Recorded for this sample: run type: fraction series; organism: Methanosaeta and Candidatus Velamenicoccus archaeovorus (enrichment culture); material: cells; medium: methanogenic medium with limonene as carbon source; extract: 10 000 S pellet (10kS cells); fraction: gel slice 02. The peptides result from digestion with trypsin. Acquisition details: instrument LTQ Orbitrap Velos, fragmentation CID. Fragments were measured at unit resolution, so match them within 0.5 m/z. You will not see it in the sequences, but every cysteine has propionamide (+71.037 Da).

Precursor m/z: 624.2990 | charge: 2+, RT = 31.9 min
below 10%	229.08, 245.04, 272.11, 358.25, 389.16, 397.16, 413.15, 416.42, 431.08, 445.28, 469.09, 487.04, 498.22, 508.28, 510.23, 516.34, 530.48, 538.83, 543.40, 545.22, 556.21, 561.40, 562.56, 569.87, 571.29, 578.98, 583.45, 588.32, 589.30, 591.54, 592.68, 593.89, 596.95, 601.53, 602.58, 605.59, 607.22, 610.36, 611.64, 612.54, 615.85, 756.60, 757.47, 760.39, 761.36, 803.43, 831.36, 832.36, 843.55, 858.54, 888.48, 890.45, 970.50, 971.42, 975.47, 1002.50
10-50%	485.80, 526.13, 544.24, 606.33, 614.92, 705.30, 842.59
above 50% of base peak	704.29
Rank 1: IDESVPM[Oxidation]VDAR
ID confidence: 99%
Other possibilities: none close
Calculated monoisotopic mass: 1246.5864 Da | Bond coverage: 3 of 10 | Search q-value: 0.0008
Fragment ions: y6 (704.29), y7 (803.43), y8 (890.45), b3 (358.25), b4 (445.28), b5 (544.24), y5-H2O (589.30), b5-H2O (526.13), a7 (760.39), precursor-H2O 2+ (614.92), b5 isotope (545.22), y6 isotope (705.30)